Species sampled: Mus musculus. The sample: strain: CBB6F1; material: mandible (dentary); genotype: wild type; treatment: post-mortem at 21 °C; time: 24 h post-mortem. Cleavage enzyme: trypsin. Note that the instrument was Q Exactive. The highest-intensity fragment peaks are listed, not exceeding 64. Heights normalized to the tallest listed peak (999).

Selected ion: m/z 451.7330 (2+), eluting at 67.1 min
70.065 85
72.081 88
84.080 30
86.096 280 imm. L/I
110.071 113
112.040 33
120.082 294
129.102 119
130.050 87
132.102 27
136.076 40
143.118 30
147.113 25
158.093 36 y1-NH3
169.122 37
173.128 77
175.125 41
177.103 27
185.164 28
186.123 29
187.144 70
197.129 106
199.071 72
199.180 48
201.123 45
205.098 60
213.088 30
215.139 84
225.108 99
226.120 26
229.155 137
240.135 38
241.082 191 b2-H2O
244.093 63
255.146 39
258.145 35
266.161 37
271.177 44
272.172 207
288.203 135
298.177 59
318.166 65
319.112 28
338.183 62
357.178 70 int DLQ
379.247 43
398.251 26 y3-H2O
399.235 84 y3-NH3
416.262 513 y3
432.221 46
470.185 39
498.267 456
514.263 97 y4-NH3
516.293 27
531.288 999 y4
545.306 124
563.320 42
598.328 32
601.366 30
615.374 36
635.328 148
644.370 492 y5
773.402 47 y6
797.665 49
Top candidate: EELDLQR, 0.70; else EELVQER, 0.05; else EEIQEVR, 0.05; else another sequence or form, 0.20
More than one sequence is compatible with the scan.
Observed mass: 901.451 Da